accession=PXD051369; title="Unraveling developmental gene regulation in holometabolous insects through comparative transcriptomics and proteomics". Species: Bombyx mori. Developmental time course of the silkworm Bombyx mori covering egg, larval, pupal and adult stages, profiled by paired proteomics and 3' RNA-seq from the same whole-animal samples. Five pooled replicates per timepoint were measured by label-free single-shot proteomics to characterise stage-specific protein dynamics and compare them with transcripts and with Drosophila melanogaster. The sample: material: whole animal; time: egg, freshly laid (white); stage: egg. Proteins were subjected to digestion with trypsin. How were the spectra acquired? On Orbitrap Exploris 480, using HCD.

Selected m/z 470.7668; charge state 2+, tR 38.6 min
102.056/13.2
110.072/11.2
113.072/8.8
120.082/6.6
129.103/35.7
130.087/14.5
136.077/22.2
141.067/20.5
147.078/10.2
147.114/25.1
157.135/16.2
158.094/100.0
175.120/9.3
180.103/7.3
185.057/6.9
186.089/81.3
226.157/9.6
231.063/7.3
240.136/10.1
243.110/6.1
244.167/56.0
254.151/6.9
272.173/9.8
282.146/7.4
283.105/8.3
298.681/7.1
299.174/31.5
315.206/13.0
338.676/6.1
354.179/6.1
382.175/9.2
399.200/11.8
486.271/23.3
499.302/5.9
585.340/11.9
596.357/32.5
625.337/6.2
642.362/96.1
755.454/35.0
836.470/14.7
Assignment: NAIGVGNAPK
ID confidence: 99%
Modifications: none
Molecular formula: C40H69N13O13
Calculated monoisotopic mass: 939.5138 Da
Error: +5.6 ppm
Share of listed intensity explained: 67%
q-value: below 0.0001
Taxon: Bombyx mori
Residues the ladder does not order: N1-A2, G6-N7
Explained peaks:
- y(1)-H2O, 129.103
- y(1)-NH3, 130.087
- y(1), 147.114
- a(2), 158.094
- b(2), 186.089
- y(2)-H2O, 226.157
- int GNA, 243.110
- y(2), 244.167
- b(3)-NH3, 282.146
- b(3), 299.174
- y(3), 315.206
- y(5), 486.271
- y(6), 585.340
- y(7)-NH3, 625.337
- y(7), 642.362
- y(8), 755.454